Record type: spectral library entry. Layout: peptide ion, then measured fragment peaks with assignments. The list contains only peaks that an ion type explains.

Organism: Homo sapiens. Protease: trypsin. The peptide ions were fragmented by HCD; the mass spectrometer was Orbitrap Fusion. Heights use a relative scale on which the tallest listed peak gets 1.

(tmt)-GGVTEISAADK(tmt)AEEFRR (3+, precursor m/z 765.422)
1. [1164.66, 0.024] (y(7))
2. [1130.59, 0.260] (b(10))
3. [1060.57, 0.547] (b(16) 2+)
4. [1052.06, 0.048] (b(16)-NH3 2+)
5. [1051.56, 0.028] (b(16)-H2O 2+)
6. [1015.56, 0.032] (b(9))
7. [1004.54, 0.027] (y(16) 2+)
8. [982.52, 0.047] (b(15) 2+)
9. [944.52, 0.026] (b(8))
10. [926.49, 0.034] (y(14) 2+)
11. [917.98, 0.028] (y(14)-NH3 2+)
12. [908.99, 0.152] (b(14) 2+)
13. [873.49, 0.028] (b(7))
14. [844.47, 0.119] (b(13) 2+)
15. [811.45, 0.072] (y(12) 2+)
16. [786.45, 0.040] (b(6))
17. [759.75, 1.000] (precursor-NH3 3+)
18. [759.42, 0.365] (precursor-H2O 3+)
19. [744.43, 0.047] (b(11) 2+)
20. [711.39, 0.029] (y(10) 2+)
21. [673.37, 0.120] (b(5))
22. [607.33, 0.050] (y(4))
23. [582.84, 0.332] (y(7) 2+)
24. [574.33, 0.034] (y(7)-NH3 2+)
25. [544.33, 0.025] (b(4))
26. [478.29, 0.055] (y(3))
27. [443.28, 0.045] (b(3))
28. [415.29, 0.024] (a(3))
29. [230.17, 0.111] (intact tag)
30. [175.12, 0.487] (y(1))
31. [157.11, 0.027] (y(1)-H2O)
How sure: 0.99

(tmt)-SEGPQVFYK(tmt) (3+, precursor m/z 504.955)
1. [974.52, 0.038] (b(7))
2. [896.51, 0.021] (y(5)-NH3)
3. [827.45, 0.314] (b(6))
4. [810.43, 0.032] (b(6)-NH3)
5. [799.45, 0.111] (a(6))
6. [785.48, 0.166] (y(4))
7. [728.38, 0.988] (b(5))
8. [700.38, 0.194] (a(5))
9. [686.41, 0.696] (y(3))
10. [600.32, 0.035] (b(4))
11. [539.34, 1.000] (y(2))
12. [503.27, 0.804] (b(3))
13. [485.26, 0.099] (b(3)-H2O)
14. [446.25, 0.133] (b(2))
15. [376.28, 0.626] (y(1))
16. [317.20, 0.034] (b(1))
17. [230.17, 0.171] (intact tag)
18. [226.12, 0.082] (internal PQ)
19. [136.08, 0.183] (Imm-Y)
20. [120.08, 0.386] (Imm-F)
How sure: 0.99

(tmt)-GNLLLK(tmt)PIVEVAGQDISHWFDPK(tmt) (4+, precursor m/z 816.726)
1. [1145.59, 0.061] (y(7))
2. [1103.66, 0.242] (b(17) 2+)
3. [1097.74, 0.063] (b(6))
4. [1094.66, 0.143] (b(17)-H2O 2+)
5. [1084.07, 0.070] (y(17) 2+)
6. [1060.15, 0.120] (b(16) 2+)
7. [1058.56, 0.049] (y(6))
8. [1003.61, 0.405] (b(15) 2+)
9. [946.09, 0.069] (b(14) 2+)
10. [931.19, 0.209] (b(21) 3+)
11. [929.47, 0.029] (y(14) 2+)
12. [921.50, 0.272] (y(5))
13. [892.85, 0.039] (b(20) 3+)
14. [882.07, 0.046] (b(13) 2+)
15. [854.05, 0.163] (b(12) 2+ iso1)
16. [853.55, 0.124] (b(12) 2+)
17. [843.83, 0.055] (b(19) 3+)
18. [812.97, 0.065] (precursor-NH3 4+ iso2)
19. [812.72, 0.055] (precursor-NH3 4+ iso1)
20. [812.48, 0.053] (precursor-NH3 4+)
21. [781.80, 0.132] (b(18) 3+)
22. [768.50, 0.197] (b(10) 2+)
23. [740.49, 0.048] (b(5))
24. [735.42, 0.261] (y(4))
25. [703.98, 0.069] (b(9) 2+)
26. [654.44, 0.078] (b(8) 2+)
27. [629.84, 0.030] (y(8) 2+)
28. [627.40, 0.040] (b(4))
29. [588.36, 0.132] (y(3))
30. [586.24, 0.032] (internal HWFD)
31. [573.30, 0.039] (y(7) 2+)
32. [549.38, 0.341] (b(6) 2+)
33. [530.29, 0.076] (y(6) 2+ iso1)
34. [529.78, 0.072] (y(6) 2+)
35. [473.33, 1.000] (y(2))
36. [439.25, 0.025] (internal PIVE)
37. [411.18, 0.023] (internal SHW)
38. [376.28, 0.069] (y(1))
39. [324.14, 0.034] (internal HW)
40. [296.15, 0.025] (internal HW-CO)
41. [230.17, 0.080] (intact tag)
42. [225.10, 0.034] (internal SH)
43. [159.09, 0.028] (Imm-W)
44. [110.07, 0.235] (Imm-H)
How sure: 0.99

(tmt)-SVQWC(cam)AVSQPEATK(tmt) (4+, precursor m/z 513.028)
1. [1060.55, 0.054] (b(7))
2. [989.55, 0.081] (y(7))
3. [961.48, 0.215] (b(6))
4. [890.44, 0.110] (b(5))
5. [774.46, 0.641] (y(5))
6. [756.45, 0.124] (y(5)-H2O)
7. [730.41, 0.254] (b(4))
8. [702.42, 0.057] (a(4))
9. [677.40, 0.173] (y(4))
10. [659.39, 0.087] (y(4)-H2O)
11. [548.36, 0.747] (y(3))
12. [544.33, 1.000] (b(3))
13. [530.35, 0.074] (y(3)-H2O)
14. [516.33, 0.080] (a(3))
15. [477.32, 0.511] (y(2))
16. [416.27, 0.322] (b(2))
17. [388.28, 0.048] (a(2))
18. [387.73, 0.240] (y(5) 2+)
19. [378.73, 0.120] (y(5)-H2O 2+)
20. [376.28, 0.475] (y(1))
21. [331.14, 0.096] (internal C(cam)AV)
22. [317.20, 0.078] (b(1))
23. [298.14, 0.071] (internal PEA)
24. [232.07, 0.097] (internal C(cam)A)
25. [230.17, 0.141] (intact tag)
26. [227.10, 0.190] (internal PE)
27. [216.10, 0.097] (internal SQ)
28. [199.11, 0.115] (internal PE-CO)
29. [171.11, 0.084] (internal AV)
30. [159.09, 0.472] (Imm-W)
31. [143.12, 0.071] (internal AV-CO)
32. [133.04, 0.133] (Imm-C(cam))
33. [101.07, 0.091] (Imm-Q)
How sure: 0.99

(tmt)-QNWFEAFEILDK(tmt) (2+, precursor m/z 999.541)
1. [1640.84, 0.214] (y(11))
2. [1622.80, 0.417] (b(11))
3. [1606.78, 0.040] (b(11)-NH3 iso1)
4. [1605.78, 0.031] (b(11)-NH3)
5. [1526.81, 0.128] (y(10))
6. [1507.77, 0.140] (b(10))
7. [1394.69, 0.265] (b(9))
8. [1340.73, 0.338] (y(9))
9. [1281.61, 0.434] (b(8))
10. [1264.58, 0.044] (b(8)-NH3)
11. [1253.61, 0.043] (a(8))
12. [1193.66, 0.245] (y(8))
13. [1175.65, 0.062] (y(8)-H2O)
14. [1152.57, 0.240] (b(7))
15. [1125.58, 0.034] (a(7) iso1)
16. [1124.58, 0.030] (a(7))
17. [1064.62, 0.288] (y(7))
18. [1005.50, 0.346] (b(6))
19. [993.58, 0.251] (y(6))
20. [991.03, 0.420] (precursor-NH3 2+)
21. [990.53, 0.151] (precursor-H2O 2+)
22. [977.51, 0.039] (a(6))
23. [934.46, 0.517] (b(5))
24. [917.44, 0.034] (b(5)-NH3)
25. [906.47, 0.075] (a(5))
26. [846.51, 0.152] (y(5))
27. [805.42, 0.305] (b(4))
28. [777.43, 0.079] (a(4))
29. [717.47, 0.255] (y(4))
30. [658.35, 0.379] (b(3))
31. [630.36, 0.255] (a(3))
32. [604.39, 0.314] (y(3))
33. [491.30, 0.255] (y(2))
34. [472.27, 0.319] (b(2))
35. [444.28, 0.072] (a(2))
36. [376.28, 1.000] (y(1))
37. [358.23, 0.348] (b(1))
38. [330.23, 0.145] (a(1))
39. [230.17, 0.694] (intact tag)
40. [120.08, 0.036] (Imm-F)
How sure: 0.99